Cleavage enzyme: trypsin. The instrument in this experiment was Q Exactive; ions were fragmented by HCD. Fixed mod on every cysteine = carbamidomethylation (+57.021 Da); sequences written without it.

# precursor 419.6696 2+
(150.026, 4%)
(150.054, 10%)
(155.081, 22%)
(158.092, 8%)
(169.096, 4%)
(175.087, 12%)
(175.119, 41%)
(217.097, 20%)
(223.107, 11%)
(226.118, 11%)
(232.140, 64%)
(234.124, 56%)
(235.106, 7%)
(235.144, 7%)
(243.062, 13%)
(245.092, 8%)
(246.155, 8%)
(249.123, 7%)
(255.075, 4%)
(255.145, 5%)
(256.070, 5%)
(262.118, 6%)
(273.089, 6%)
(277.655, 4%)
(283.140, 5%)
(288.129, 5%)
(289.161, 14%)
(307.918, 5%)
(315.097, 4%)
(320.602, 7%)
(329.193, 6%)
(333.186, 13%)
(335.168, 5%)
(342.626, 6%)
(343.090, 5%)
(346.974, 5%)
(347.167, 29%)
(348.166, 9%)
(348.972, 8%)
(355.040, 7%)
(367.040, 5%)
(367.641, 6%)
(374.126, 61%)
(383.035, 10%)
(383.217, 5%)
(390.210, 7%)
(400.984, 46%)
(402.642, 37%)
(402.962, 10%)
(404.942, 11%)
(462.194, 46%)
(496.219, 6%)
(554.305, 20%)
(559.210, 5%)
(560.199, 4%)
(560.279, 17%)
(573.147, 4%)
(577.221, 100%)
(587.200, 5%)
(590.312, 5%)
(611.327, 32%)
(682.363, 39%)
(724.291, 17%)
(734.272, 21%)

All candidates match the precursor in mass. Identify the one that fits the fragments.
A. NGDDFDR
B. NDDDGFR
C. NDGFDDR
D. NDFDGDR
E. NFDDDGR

Option: E; peptide: NFDDDGR. Totals of matched b and y ions: 2 for A, 2 for B, 2 for C, 4 for D and 7 for E.

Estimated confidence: 0.99
Fragment matches:
  175.12 y1 +R
  232.14 y2 +G
  347.17 y3 +D
  462.19 y4 +D
  577.22 y5 +D
  724.29 y6 +F
  262.12 b2 +NF
  158.09 y1-NH3
  559.21 y5-H2O
  560.20 y5-NH3
  245.09 b2-NH3
  234.12 a2